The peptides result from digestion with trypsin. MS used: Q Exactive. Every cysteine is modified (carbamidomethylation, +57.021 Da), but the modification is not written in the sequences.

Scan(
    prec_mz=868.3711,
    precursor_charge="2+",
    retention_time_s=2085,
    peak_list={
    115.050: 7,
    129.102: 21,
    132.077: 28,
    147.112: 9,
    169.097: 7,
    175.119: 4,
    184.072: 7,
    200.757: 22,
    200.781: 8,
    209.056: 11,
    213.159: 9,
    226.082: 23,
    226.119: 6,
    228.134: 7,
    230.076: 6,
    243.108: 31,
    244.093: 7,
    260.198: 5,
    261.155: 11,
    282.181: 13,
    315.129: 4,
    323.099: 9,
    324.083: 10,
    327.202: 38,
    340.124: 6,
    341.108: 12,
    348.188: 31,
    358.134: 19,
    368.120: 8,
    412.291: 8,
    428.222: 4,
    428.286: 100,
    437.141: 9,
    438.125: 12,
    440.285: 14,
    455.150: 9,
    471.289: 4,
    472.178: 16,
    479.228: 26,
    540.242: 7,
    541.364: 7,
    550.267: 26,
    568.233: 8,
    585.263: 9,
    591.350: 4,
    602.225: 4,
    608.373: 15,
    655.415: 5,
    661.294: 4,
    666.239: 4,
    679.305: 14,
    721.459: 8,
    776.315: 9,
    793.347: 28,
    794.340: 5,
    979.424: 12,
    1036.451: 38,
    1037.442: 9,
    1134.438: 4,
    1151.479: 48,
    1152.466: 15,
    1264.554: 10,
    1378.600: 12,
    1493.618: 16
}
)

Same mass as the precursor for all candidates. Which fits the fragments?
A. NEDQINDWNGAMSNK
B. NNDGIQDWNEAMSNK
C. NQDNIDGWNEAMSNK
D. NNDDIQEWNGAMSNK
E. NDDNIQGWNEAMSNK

Candidate C. b and y ion matches: 6 for A, 8 for B, 17 for C, 6 for D and 10 for E.

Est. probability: 0.99
Marked peaks:
129.102: y1-H2O
147.112: y1
226.082: b2-NH3
228.134: internal-NI
230.076: internal-DN
243.108: b2
244.093: internal-QD
261.155: y2
315.129: internal-NEA
340.124: b3-H2O
341.108: b3-NH3
348.188: y3
358.134: b3
455.150: b4-NH3
472.178: b4
479.228: y4
550.267: y5
568.233: b5-NH3
585.263: b5
661.294: y6-H2O
679.305: y6
776.315: y7-NH3
793.347: y7
979.424: y8
1036.451: y9
1134.438: y10-NH3
1151.479: y10
1264.554: y11
1378.600: y12
1493.618: y13